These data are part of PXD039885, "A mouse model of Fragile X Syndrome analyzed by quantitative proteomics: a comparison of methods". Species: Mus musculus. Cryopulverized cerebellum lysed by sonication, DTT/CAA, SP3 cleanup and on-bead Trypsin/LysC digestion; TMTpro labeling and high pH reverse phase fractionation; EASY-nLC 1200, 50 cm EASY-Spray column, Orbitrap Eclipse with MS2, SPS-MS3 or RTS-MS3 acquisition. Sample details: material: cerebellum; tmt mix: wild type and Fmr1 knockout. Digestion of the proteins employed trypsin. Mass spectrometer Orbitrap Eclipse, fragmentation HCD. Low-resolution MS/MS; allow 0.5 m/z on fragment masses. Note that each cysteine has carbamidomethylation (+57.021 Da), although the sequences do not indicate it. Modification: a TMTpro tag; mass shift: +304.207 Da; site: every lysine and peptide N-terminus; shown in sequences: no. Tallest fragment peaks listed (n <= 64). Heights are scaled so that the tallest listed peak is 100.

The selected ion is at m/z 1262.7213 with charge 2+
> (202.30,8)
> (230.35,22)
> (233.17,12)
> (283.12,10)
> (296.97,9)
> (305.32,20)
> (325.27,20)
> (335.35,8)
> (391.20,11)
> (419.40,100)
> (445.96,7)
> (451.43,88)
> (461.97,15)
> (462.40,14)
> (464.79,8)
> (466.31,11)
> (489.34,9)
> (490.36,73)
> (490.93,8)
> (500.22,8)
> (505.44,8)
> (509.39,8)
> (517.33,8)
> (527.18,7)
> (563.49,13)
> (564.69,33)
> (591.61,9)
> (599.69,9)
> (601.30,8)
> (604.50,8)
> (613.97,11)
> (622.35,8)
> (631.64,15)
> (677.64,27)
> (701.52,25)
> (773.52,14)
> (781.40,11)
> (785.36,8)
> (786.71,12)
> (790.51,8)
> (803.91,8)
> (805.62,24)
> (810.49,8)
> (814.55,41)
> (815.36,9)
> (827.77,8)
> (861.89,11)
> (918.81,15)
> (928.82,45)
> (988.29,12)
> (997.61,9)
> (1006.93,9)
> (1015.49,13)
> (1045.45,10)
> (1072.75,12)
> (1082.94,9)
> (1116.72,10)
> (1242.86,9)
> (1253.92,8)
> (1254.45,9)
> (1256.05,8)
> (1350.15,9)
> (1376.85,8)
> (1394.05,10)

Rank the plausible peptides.
NAPNLNSTYNNVLQLIK [firm, 99%]

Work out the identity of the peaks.
419.40 (b1), 451.43 (y1), 462.40 (a2), 490.36 (b2), 564.69 (y2), 677.64 (y3), 701.52 (b4), 805.62 (y4), 814.55 (b5), 815.36 (b5 13C), 918.81 (y5), 928.82 (b6), 997.61 (b7-H2O), 1116.72 (b8), 1253.92 (parent-H2O 2+), 1376.85 (b10-NH3)

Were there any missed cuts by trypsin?
No missed cleavages.

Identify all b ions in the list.
b1, b2, b4, b5, b6 and b8.

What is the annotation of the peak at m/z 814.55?
m/z 814.55 corresponds to b5, i.e. the first 5 residues (NAPNL), charge 1+.